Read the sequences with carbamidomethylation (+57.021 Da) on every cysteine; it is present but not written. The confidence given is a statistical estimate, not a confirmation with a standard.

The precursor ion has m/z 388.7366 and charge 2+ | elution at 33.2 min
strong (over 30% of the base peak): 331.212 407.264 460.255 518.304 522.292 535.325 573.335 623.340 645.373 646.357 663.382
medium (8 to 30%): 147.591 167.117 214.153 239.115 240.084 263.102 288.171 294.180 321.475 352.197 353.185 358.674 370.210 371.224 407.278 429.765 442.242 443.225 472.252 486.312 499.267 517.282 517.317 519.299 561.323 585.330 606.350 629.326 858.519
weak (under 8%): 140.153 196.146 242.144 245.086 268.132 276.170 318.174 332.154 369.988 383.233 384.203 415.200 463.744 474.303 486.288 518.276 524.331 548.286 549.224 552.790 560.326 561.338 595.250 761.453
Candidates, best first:
1) LGAQFLK, 99%
Monoisotopic mass: 775.4592 Da
Error: -0.7 ppm
Bond coverage: 5 of 6
From protein: MANSC domain-containing protein 4 (MANSC4, A6NHS7)
Position in protein: 51-57
Taxon: Homo sapiens
Order not fixed by the main ion series: L6-K7
Peak assignments: 646.357: y6-NH3 | 460.255: int. AQFL | 518.304: y4-NH3 | 535.325: y4 | 663.382: y6 | 407.264: y3 | 370.210: b4 | 352.197: b4-H2O | 353.185: b4-NH3 | 214.153: a3 | 517.317: y4-H2O | 606.350: y5 | 517.282: b5 | 499.267: b5-H2O

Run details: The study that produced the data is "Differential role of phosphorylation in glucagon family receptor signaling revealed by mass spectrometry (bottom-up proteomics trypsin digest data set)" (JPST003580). Organism of origin: Homo sapiens. The digesting enzyme was trypsin.